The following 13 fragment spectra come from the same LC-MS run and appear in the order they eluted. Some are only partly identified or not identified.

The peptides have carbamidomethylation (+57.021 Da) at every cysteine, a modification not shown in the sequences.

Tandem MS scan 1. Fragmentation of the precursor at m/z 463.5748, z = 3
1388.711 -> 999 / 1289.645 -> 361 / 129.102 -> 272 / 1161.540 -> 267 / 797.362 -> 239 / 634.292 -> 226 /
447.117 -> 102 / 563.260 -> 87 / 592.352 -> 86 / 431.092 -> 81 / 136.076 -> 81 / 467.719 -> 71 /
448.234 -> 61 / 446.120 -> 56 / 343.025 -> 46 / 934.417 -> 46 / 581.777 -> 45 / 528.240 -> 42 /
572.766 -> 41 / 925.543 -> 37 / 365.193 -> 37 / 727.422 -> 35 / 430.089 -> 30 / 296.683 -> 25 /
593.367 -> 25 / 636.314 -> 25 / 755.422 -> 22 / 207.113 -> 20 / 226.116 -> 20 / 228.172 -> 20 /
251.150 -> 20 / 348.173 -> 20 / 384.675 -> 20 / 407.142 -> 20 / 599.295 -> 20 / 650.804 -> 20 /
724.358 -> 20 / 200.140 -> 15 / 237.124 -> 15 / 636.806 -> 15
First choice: VKNLHYADCLR
Estimated confidence: secure, 99%
Annotated peaks:
1388.711 -> 999 p / 1289.645 -> 361 y10 / 129.102 -> 272 n/a / 1161.540 -> 267 y9 / 797.362 -> 239 y6 / 634.292 -> 226 y5 /
447.117 -> 102 n/a / 563.260 -> 87 y4 / 592.352 -> 86 b5 / 431.092 -> 81 n/a / 136.076 -> 81 Y immonium / 467.719 -> 71 y7++ /
448.234 -> 61 y3 / 446.120 -> 56 n/a / 343.025 -> 46 n/a / 934.417 -> 46 y7 / 581.777 -> 45 n/a / 528.240 -> 42 n/a /
572.766 -> 41 y9-NH3++ / 925.543 -> 37 n/a / 365.193 -> 37 internal NLH / 727.422 -> 35 a6 / 430.089 -> 30 n/a / 296.683 -> 25 b5++ /
593.367 -> 25 n/a / 636.314 -> 25 y10-H2O++ / 755.422 -> 22 b6 / 207.113 -> 20 n/a / 226.116 -> 20 n/a / 228.172 -> 20 b2 /
251.150 -> 20 internal LH / 348.173 -> 20 n/a / 384.675 -> 20 n/a / 407.142 -> 20 n/a / 599.295 -> 20 b10-NH3++ / 650.804 -> 20 n/a /
724.358 -> 20 n/a / 200.140 -> 15 n/a / 237.124 -> 15 n/a / 636.806 -> 15 y10-NH3++

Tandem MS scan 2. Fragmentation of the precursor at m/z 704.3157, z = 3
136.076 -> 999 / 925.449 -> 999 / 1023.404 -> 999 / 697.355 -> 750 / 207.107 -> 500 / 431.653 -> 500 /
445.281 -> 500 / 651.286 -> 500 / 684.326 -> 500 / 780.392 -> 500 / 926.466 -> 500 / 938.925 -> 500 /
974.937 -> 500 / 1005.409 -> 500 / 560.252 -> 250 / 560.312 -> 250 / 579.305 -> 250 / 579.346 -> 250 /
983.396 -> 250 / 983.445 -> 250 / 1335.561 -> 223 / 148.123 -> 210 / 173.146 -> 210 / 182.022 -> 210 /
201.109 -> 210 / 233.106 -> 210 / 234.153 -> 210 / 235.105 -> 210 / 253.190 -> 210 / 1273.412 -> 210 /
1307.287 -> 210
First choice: YASGDHTYQYPMHDQGLK
Estimated confidence: probable, 90%
Annotated peaks:
136.076 -> 999 Y immonium / 925.449 -> 999 y8 / 1023.404 -> 999 b9 / 697.355 -> 750 y6 / 207.107 -> 500 a2 / 431.653 -> 500 n/a /
445.281 -> 500 y4 / 651.286 -> 500 n/a / 684.326 -> 500 n/a / 780.392 -> 500 n/a / 926.466 -> 500 n/a / 938.925 -> 500 y16++ /
974.937 -> 500 n/a / 1005.409 -> 500 b9-H2O / 560.252 -> 250 n/a / 560.312 -> 250 y5 / 579.305 -> 250 n/a / 579.346 -> 250 n/a /
983.396 -> 250 n/a / 983.445 -> 250 n/a / 1335.561 -> 223 n/a / 148.123 -> 210 n/a / 173.146 -> 210 n/a / 182.022 -> 210 n/a /
201.109 -> 210 n/a / 233.106 -> 210 n/a / 234.153 -> 210 n/a / 235.105 -> 210 b2 / 253.190 -> 210 n/a / 1273.412 -> 210 n/a /
1307.287 -> 210 n/a

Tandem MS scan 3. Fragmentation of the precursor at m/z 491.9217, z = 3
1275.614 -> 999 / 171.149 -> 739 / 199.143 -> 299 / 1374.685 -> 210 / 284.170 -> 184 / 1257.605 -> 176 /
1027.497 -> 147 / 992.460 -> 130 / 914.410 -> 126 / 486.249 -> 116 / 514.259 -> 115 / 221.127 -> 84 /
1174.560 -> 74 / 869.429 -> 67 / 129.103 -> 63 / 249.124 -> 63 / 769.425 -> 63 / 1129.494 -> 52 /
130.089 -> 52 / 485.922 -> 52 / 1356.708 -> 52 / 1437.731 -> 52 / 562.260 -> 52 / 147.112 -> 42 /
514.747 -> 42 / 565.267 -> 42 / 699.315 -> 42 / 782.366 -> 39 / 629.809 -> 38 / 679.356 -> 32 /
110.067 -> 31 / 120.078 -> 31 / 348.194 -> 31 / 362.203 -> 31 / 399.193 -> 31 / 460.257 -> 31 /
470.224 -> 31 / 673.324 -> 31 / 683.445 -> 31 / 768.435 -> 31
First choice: VVTFLNTHYDHK
Estimated confidence: secure, 99%
Annotated peaks:
1275.614 -> 999 y10 / 171.149 -> 739 a2 / 199.143 -> 299 b2 / 1374.685 -> 210 y11 / 284.170 -> 184 y2 / 1257.605 -> 176 y10-H2O /
1027.497 -> 147 y8 / 992.460 -> 130 n/a / 914.410 -> 126 y7 / 486.249 -> 116 p-NH3+++ / 514.259 -> 115 y8++ / 221.127 -> 84 internal TF-CO /
1174.560 -> 74 y9 / 869.429 -> 67 n/a / 129.103 -> 63 y1-H2O / 249.124 -> 63 internal TF / 769.425 -> 63 n/a / 1129.494 -> 52 n/a /
130.089 -> 52 n/a / 485.922 -> 52 p-H2O+++ / 1356.708 -> 52 n/a / 1437.731 -> 52 n/a / 562.260 -> 52 y4 / 147.112 -> 42 y1 /
514.747 -> 42 n/a / 565.267 -> 42 n/a / 699.315 -> 42 y5 / 782.366 -> 39 y6-H2O / 629.809 -> 38 n/a / 679.356 -> 32 n/a /
110.067 -> 31 n/a / 120.078 -> 31 F immonium / 348.194 -> 31 n/a / 362.203 -> 31 internal TFL / 399.193 -> 31 y3 / 460.257 -> 31 n/a /
470.224 -> 31 n/a / 673.324 -> 31 n/a / 683.445 -> 31 n/a / 768.435 -> 31 n/a

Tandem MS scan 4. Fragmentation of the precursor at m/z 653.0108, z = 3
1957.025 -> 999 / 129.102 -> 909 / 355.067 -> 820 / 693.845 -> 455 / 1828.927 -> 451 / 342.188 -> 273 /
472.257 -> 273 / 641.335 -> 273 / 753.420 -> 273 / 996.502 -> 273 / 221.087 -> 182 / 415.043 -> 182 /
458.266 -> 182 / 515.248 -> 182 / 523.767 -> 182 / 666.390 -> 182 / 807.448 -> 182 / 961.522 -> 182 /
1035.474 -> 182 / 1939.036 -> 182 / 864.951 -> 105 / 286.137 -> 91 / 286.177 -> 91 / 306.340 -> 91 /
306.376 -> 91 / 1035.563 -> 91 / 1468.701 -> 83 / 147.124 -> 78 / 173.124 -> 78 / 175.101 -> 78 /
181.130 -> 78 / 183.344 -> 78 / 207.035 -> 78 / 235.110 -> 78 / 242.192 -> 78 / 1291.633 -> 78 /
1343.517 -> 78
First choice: KTDILFYDAHSPATHLK
Estimated confidence: probable, 90%
Annotated peaks:
1957.025 -> 999 p / 129.102 -> 909 y1-H2O / 355.067 -> 820 n/a / 693.845 -> 455 y12++ / 1828.927 -> 451 y16 / 342.188 -> 273 n/a /
472.257 -> 273 y9-H2O++ / 641.335 -> 273 n/a / 753.420 -> 273 y7 / 996.502 -> 273 b8 / 221.087 -> 182 n/a / 415.043 -> 182 n/a /
458.266 -> 182 b4 / 515.248 -> 182 n/a / 523.767 -> 182 n/a / 666.390 -> 182 y6 / 807.448 -> 182 n/a / 961.522 -> 182 y9 /
1035.474 -> 182 n/a / 1939.036 -> 182 n/a / 864.951 -> 105 n/a / 286.137 -> 91 n/a / 286.177 -> 91 b5++ / 306.340 -> 91 n/a /
306.376 -> 91 n/a / 1035.563 -> 91 n/a / 1468.701 -> 83 n/a / 147.124 -> 78 n/a / 173.124 -> 78 n/a / 175.101 -> 78 n/a /
181.130 -> 78 n/a / 183.344 -> 78 n/a / 207.035 -> 78 n/a / 235.110 -> 78 n/a / 242.192 -> 78 n/a / 1291.633 -> 78 b11 /
1343.517 -> 78 n/a

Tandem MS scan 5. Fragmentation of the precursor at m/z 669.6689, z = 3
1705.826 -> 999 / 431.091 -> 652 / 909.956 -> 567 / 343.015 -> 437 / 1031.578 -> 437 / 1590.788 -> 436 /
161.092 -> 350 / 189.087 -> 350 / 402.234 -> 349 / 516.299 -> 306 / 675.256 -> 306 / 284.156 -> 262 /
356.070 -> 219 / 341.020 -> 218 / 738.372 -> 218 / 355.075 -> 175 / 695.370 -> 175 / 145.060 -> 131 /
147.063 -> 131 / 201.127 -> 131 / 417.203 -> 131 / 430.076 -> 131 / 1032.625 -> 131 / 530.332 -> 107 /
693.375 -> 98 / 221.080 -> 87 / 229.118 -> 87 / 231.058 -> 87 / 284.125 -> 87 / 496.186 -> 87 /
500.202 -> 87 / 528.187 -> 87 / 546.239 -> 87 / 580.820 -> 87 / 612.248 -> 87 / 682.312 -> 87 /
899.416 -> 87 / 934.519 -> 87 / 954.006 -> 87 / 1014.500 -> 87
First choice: TSIDDSVEEPQLYKPSAK
Estimated confidence: probable, 90%
Annotated peaks:
1705.826 -> 999 y15 / 431.091 -> 652 n/a / 909.956 -> 567 y16++ / 343.015 -> 437 n/a / 1031.578 -> 437 y9 / 1590.788 -> 436 y14 /
161.092 -> 350 a2 / 189.087 -> 350 b2 / 402.234 -> 349 y4 / 516.299 -> 306 y9++ / 675.256 -> 306 n/a / 284.156 -> 262 b3-H2O /
356.070 -> 219 n/a / 341.020 -> 218 n/a / 738.372 -> 218 n/a / 355.075 -> 175 n/a / 695.370 -> 175 n/a / 145.060 -> 131 n/a /
147.063 -> 131 n/a / 201.127 -> 131 y2-NH3 / 417.203 -> 131 b4 / 430.076 -> 131 n/a / 1032.625 -> 131 n/a / 530.332 -> 107 y5 /
693.375 -> 98 n/a / 221.080 -> 87 n/a / 229.118 -> 87 internal ID / 231.058 -> 87 n/a / 284.125 -> 87 n/a / 496.186 -> 87 n/a /
500.202 -> 87 n/a / 528.187 -> 87 n/a / 546.239 -> 87 n/a / 580.820 -> 87 y10++ / 612.248 -> 87 n/a / 682.312 -> 87 n/a /
899.416 -> 87 n/a / 934.519 -> 87 y8 / 954.006 -> 87 n/a / 1014.500 -> 87 n/a

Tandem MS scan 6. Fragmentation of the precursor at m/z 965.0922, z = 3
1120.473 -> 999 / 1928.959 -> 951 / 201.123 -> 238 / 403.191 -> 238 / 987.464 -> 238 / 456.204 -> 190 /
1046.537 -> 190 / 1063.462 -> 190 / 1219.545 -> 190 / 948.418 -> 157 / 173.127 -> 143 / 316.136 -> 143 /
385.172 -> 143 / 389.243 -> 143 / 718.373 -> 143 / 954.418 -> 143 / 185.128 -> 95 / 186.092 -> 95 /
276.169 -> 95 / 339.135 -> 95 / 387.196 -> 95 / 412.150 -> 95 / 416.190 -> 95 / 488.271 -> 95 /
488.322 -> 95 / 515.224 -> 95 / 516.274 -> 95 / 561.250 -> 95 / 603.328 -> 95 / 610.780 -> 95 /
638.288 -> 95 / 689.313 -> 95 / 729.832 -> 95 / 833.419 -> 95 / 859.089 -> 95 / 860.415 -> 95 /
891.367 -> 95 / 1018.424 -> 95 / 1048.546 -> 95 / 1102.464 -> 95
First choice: SISDIASGQQQENGSGDVGDDDDDVLTR
Estimated confidence: probable, 90%
Annotated peaks:
1120.473 -> 999 y10 / 1928.959 -> 951 n/a / 201.123 -> 238 b2 / 403.191 -> 238 n/a / 987.464 -> 238 b10 / 456.204 -> 190 n/a /
1046.537 -> 190 n/a / 1063.462 -> 190 y9 / 1219.545 -> 190 y11 / 948.418 -> 157 y8 / 173.127 -> 143 a2 / 316.136 -> 143 n/a /
385.172 -> 143 b4-H2O / 389.243 -> 143 n/a / 718.373 -> 143 y6 / 954.418 -> 143 n/a / 185.128 -> 95 internal IA / 186.092 -> 95 n/a /
276.169 -> 95 y2 / 339.135 -> 95 n/a / 387.196 -> 95 n/a / 412.150 -> 95 n/a / 416.190 -> 95 n/a / 488.271 -> 95 a5 /
488.322 -> 95 y4 / 515.224 -> 95 n/a / 516.274 -> 95 b5 / 561.250 -> 95 n/a / 603.328 -> 95 n/a / 610.780 -> 95 n/a /
638.288 -> 95 n/a / 689.313 -> 95 n/a / 729.832 -> 95 n/a / 833.419 -> 95 n/a / 859.089 -> 95 n/a / 860.415 -> 95 n/a /
891.367 -> 95 n/a / 1018.424 -> 95 n/a / 1048.546 -> 95 n/a / 1102.464 -> 95 y10-H2O

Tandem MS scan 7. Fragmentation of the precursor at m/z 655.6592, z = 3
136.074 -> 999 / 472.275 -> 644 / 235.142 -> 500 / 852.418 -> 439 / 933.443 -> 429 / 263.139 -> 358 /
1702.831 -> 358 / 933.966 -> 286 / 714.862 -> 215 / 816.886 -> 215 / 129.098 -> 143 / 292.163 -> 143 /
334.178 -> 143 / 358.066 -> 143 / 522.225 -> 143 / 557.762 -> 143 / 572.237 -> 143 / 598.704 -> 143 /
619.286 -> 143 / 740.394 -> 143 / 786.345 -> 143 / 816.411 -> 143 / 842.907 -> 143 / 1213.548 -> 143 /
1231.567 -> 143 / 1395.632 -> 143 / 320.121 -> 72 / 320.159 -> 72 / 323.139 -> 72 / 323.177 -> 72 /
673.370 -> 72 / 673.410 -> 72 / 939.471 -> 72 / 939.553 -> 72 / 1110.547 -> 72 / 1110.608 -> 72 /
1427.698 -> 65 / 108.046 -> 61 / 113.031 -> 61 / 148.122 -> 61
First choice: VYAGFYKYDDATVPVEK
Estimated confidence: probable, 90%
Annotated peaks:
136.074 -> 999 Y immonium / 472.275 -> 644 y4 / 235.142 -> 500 a2 / 852.418 -> 439 n/a / 933.443 -> 429 y16++ / 263.139 -> 358 b2 /
1702.831 -> 358 y15 / 933.966 -> 286 n/a / 714.862 -> 215 n/a / 816.886 -> 215 n/a / 129.098 -> 143 n/a / 292.163 -> 143 internal YK /
334.178 -> 143 b3 / 358.066 -> 143 n/a / 522.225 -> 143 n/a / 557.762 -> 143 n/a / 572.237 -> 143 n/a / 598.704 -> 143 n/a /
619.286 -> 143 n/a / 740.394 -> 143 n/a / 786.345 -> 143 n/a / 816.411 -> 143 y14++ / 842.907 -> 143 y15-H2O++ / 1213.548 -> 143 n/a /
1231.567 -> 143 n/a / 1395.632 -> 143 n/a / 320.121 -> 72 n/a / 320.159 -> 72 n/a / 323.139 -> 72 n/a / 323.177 -> 72 n/a /
673.370 -> 72 n/a / 673.410 -> 72 n/a / 939.471 -> 72 n/a / 939.553 -> 72 n/a / 1110.547 -> 72 n/a / 1110.608 -> 72 n/a /
1427.698 -> 65 y12 / 108.046 -> 61 n/a / 113.031 -> 61 n/a / 148.122 -> 61 n/a

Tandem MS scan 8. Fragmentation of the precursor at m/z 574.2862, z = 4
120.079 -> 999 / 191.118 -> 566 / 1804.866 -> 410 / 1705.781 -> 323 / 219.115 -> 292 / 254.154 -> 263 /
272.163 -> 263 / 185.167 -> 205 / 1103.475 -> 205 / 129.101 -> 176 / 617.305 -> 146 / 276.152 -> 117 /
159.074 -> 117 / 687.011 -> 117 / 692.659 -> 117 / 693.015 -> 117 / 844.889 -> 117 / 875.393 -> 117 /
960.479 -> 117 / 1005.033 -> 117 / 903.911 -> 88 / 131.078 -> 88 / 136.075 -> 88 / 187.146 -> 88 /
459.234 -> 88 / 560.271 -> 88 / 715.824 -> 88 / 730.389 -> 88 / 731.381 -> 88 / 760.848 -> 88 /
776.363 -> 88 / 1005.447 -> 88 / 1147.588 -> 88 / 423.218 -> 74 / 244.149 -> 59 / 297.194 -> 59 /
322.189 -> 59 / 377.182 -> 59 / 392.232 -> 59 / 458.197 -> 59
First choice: FAGTLVNENRFDEALGHFEK
Estimated confidence: probable, 90%
Annotated peaks:
120.079 -> 999 F immonium / 191.118 -> 566 a2 / 1804.866 -> 410 y15 / 1705.781 -> 323 y14 / 219.115 -> 292 b2 / 254.154 -> 263 n/a /
272.163 -> 263 n/a / 185.167 -> 205 n/a / 1103.475 -> 205 n/a / 129.101 -> 176 y1-H2O / 617.305 -> 146 y5 / 276.152 -> 117 y2 /
159.074 -> 117 n/a / 687.011 -> 117 n/a / 692.659 -> 117 n/a / 693.015 -> 117 n/a / 844.889 -> 117 y14-NH3++ / 875.393 -> 117 n/a /
960.479 -> 117 n/a / 1005.033 -> 117 n/a / 903.911 -> 88 n/a / 131.078 -> 88 n/a / 136.075 -> 88 n/a / 187.146 -> 88 n/a /
459.234 -> 88 n/a / 560.271 -> 88 n/a / 715.824 -> 88 n/a / 730.389 -> 88 y6 / 731.381 -> 88 n/a / 760.848 -> 88 n/a /
776.363 -> 88 n/a / 1005.447 -> 88 n/a / 1147.588 -> 88 n/a / 423.218 -> 74 y3 / 244.149 -> 59 n/a / 297.194 -> 59 n/a /
322.189 -> 59 n/a / 377.182 -> 59 b4 / 392.232 -> 59 n/a / 458.197 -> 59 n/a

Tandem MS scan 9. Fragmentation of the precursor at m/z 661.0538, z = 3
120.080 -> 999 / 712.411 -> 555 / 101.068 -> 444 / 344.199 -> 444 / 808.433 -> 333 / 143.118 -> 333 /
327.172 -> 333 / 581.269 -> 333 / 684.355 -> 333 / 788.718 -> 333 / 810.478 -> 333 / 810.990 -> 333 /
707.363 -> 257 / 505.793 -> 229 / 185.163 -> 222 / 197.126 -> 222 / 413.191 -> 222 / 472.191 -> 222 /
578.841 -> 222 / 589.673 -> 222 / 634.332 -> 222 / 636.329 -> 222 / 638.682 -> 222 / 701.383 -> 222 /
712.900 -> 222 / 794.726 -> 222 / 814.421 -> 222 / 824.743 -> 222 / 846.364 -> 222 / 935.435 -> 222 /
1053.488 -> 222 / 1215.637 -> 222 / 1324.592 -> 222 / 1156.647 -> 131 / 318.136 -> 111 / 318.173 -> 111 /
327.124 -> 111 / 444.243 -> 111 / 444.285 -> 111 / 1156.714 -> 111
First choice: LTFPVPVAPQSTLDIKVR
Estimated confidence: uncertain, 60%
Lower-ranked matches: anything else (uncertain, 40%)
Annotated peaks:
120.080 -> 999 F immonium / 712.411 -> 555 y13++ / 101.068 -> 444 n/a / 344.199 -> 444 b3-H2O / 808.433 -> 333 n/a / 143.118 -> 333 n/a /
327.172 -> 333 n/a / 581.269 -> 333 n/a / 684.355 -> 333 n/a / 788.718 -> 333 n/a / 810.478 -> 333 y15++ / 810.990 -> 333 n/a /
707.363 -> 257 n/a / 505.793 -> 229 n/a / 185.163 -> 222 n/a / 197.126 -> 222 b2-H2O / 413.191 -> 222 n/a / 472.191 -> 222 n/a /
578.841 -> 222 y10++ / 589.673 -> 222 y16+++ / 634.332 -> 222 n/a / 636.329 -> 222 n/a / 638.682 -> 222 n/a / 701.383 -> 222 n/a /
712.900 -> 222 n/a / 794.726 -> 222 n/a / 814.421 -> 222 n/a / 824.743 -> 222 n/a / 846.364 -> 222 n/a / 935.435 -> 222 n/a /
1053.488 -> 222 n/a / 1215.637 -> 222 n/a / 1324.592 -> 222 n/a / 1156.647 -> 131 y10 / 318.136 -> 111 n/a / 318.173 -> 111 n/a /
327.124 -> 111 n/a / 444.243 -> 111 n/a / 444.285 -> 111 n/a / 1156.714 -> 111 n/a

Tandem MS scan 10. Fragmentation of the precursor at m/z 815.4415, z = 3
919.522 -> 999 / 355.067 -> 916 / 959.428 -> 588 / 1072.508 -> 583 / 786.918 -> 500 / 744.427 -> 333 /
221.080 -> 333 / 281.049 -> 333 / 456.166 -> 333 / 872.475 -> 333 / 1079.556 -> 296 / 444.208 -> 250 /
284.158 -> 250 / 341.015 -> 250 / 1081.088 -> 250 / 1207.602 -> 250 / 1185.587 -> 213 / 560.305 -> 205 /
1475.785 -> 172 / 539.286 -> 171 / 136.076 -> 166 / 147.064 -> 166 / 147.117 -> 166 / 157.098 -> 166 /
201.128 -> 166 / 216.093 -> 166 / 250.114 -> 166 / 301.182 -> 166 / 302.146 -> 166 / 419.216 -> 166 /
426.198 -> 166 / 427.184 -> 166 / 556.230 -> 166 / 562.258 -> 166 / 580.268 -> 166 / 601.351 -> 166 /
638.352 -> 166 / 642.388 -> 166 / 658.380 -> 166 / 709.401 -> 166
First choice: SPVYIAIQPGADDVVPLAEKFSK
Estimated confidence: probable, 90%
Annotated peaks:
919.522 -> 999 y8 / 355.067 -> 916 n/a / 959.428 -> 588 n/a / 1072.508 -> 583 n/a / 786.918 -> 500 y15++ / 744.427 -> 333 b7 /
221.080 -> 333 n/a / 281.049 -> 333 n/a / 456.166 -> 333 n/a / 872.475 -> 333 b8 / 1079.556 -> 296 n/a / 444.208 -> 250 n/a /
284.158 -> 250 b3 / 341.015 -> 250 n/a / 1081.088 -> 250 y20++ / 1207.602 -> 250 n/a / 1185.587 -> 213 n/a / 560.305 -> 205 b5 /
1475.785 -> 172 y14 / 539.286 -> 171 n/a / 136.076 -> 166 Y immonium / 147.064 -> 166 n/a / 147.117 -> 166 n/a / 157.098 -> 166 a2 /
201.128 -> 166 n/a / 216.093 -> 166 n/a / 250.114 -> 166 n/a / 301.182 -> 166 n/a / 302.146 -> 166 n/a / 419.216 -> 166 n/a /
426.198 -> 166 n/a / 427.184 -> 166 n/a / 556.230 -> 166 n/a / 562.258 -> 166 n/a / 580.268 -> 166 n/a / 601.351 -> 166 n/a /
638.352 -> 166 y5 / 642.388 -> 166 n/a / 658.380 -> 166 n/a / 709.401 -> 166 y6

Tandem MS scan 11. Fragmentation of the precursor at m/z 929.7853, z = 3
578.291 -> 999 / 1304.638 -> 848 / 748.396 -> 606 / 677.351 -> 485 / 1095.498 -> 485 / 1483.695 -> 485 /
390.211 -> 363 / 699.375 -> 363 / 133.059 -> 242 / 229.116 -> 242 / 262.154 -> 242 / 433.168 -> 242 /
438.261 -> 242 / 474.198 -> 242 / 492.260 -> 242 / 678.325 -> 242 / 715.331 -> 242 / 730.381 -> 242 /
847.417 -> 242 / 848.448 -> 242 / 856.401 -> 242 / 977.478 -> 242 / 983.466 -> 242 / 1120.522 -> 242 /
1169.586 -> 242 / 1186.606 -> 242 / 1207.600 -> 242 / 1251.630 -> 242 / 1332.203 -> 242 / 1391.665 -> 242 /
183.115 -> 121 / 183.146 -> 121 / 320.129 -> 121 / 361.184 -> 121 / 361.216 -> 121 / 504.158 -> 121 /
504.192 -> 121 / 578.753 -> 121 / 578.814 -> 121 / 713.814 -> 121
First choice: GNDAYKVVGTYVESPLCWAVSTGASR
Estimated confidence: probable, 90%
Annotated peaks:
578.291 -> 999 y6 / 1304.638 -> 848 y12 / 748.396 -> 606 y8 / 677.351 -> 485 y7 / 1095.498 -> 485 n/a / 1483.695 -> 485 b14 /
390.211 -> 363 y4 / 699.375 -> 363 n/a / 133.059 -> 242 n/a / 229.116 -> 242 internal VE / 262.154 -> 242 y2 / 433.168 -> 242 n/a /
438.261 -> 242 n/a / 474.198 -> 242 n/a / 492.260 -> 242 n/a / 678.325 -> 242 n/a / 715.331 -> 242 n/a / 730.381 -> 242 y8-H2O /
847.417 -> 242 b8 / 848.448 -> 242 n/a / 856.401 -> 242 n/a / 977.478 -> 242 n/a / 983.466 -> 242 n/a / 1120.522 -> 242 n/a /
1169.586 -> 242 n/a / 1186.606 -> 242 n/a / 1207.600 -> 242 y11 / 1251.630 -> 242 n/a / 1332.203 -> 242 n/a / 1391.665 -> 242 y13 /
183.115 -> 121 n/a / 183.146 -> 121 n/a / 320.129 -> 121 n/a / 361.184 -> 121 n/a / 361.216 -> 121 n/a / 504.158 -> 121 n/a /
504.192 -> 121 n/a / 578.753 -> 121 n/a / 578.814 -> 121 n/a / 713.814 -> 121 n/a

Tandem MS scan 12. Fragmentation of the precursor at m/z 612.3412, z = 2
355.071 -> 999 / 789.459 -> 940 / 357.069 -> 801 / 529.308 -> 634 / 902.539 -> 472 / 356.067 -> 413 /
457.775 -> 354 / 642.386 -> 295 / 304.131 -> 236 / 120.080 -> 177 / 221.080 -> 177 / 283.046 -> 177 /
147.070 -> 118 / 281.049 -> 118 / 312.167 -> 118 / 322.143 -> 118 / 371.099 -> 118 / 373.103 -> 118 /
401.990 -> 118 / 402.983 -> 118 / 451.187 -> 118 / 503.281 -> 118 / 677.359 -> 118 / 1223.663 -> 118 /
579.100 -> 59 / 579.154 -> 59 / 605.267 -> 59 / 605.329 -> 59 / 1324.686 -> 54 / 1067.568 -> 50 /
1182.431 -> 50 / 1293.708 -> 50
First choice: SSFLFLPLSGR
Estimated confidence: probable, 90%
Annotated peaks:
355.071 -> 999 n/a / 789.459 -> 940 y7 / 357.069 -> 801 n/a / 529.308 -> 634 y5 / 902.539 -> 472 y8 / 356.067 -> 413 n/a /
457.775 -> 354 n/a / 642.386 -> 295 y6 / 304.131 -> 236 b3-H2O / 120.080 -> 177 F immonium / 221.080 -> 177 n/a / 283.046 -> 177 n/a /
147.070 -> 118 n/a / 281.049 -> 118 n/a / 312.167 -> 118 n/a / 322.143 -> 118 b3 / 371.099 -> 118 n/a / 373.103 -> 118 n/a /
401.990 -> 118 n/a / 402.983 -> 118 n/a / 451.187 -> 118 n/a / 503.281 -> 118 n/a / 677.359 -> 118 b6-H2O / 1223.663 -> 118 n/a /
579.100 -> 59 n/a / 579.154 -> 59 n/a / 605.267 -> 59 n/a / 605.329 -> 59 n/a / 1324.686 -> 54 n/a / 1067.568 -> 50 n/a /
1182.431 -> 50 n/a / 1293.708 -> 50 n/a

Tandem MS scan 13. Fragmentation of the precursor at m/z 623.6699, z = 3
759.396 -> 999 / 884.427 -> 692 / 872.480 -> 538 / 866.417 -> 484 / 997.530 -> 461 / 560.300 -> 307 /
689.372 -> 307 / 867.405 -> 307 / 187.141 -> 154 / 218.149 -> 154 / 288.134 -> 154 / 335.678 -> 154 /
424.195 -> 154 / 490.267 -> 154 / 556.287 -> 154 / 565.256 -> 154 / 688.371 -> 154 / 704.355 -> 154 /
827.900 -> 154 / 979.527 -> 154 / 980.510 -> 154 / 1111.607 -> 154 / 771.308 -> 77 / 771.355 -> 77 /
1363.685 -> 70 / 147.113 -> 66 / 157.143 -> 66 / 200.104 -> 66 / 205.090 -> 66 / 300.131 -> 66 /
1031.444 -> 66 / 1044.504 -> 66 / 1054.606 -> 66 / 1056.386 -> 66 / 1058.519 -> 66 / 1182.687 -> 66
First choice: IPESQLDTLIAQLNDAK
Estimated confidence: probable, 90%
Annotated peaks:
759.396 -> 999 y7 / 884.427 -> 692 b8 / 872.480 -> 538 y8 / 866.417 -> 484 b8-H2O / 997.530 -> 461 b9 / 560.300 -> 307 y5 /
689.372 -> 307 n/a / 867.405 -> 307 b8-NH3 / 187.141 -> 154 n/a / 218.149 -> 154 y2 / 288.134 -> 154 n/a / 335.678 -> 154 y6-H2O++ /
424.195 -> 154 n/a / 490.267 -> 154 n/a / 556.287 -> 154 n/a / 565.256 -> 154 n/a / 688.371 -> 154 y6 / 704.355 -> 154 n/a /
827.900 -> 154 n/a / 979.527 -> 154 b9-H2O / 980.510 -> 154 b9-NH3 / 1111.607 -> 154 n/a / 771.308 -> 77 n/a / 771.355 -> 77 n/a /
1363.685 -> 70 n/a / 147.113 -> 66 y1 / 157.143 -> 66 n/a / 200.104 -> 66 internal AQ / 205.090 -> 66 n/a / 300.131 -> 66 n/a /
1031.444 -> 66 n/a / 1044.504 -> 66 n/a / 1054.606 -> 66 n/a / 1056.386 -> 66 n/a / 1058.519 -> 66 n/a / 1182.687 -> 66 n/a

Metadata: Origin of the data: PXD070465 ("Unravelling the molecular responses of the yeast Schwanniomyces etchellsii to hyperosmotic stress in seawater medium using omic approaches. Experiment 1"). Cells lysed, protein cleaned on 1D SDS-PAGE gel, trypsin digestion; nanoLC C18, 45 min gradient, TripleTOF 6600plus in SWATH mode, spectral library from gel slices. For digestion, trypsin was used. Recorded on TripleTOF 6600+.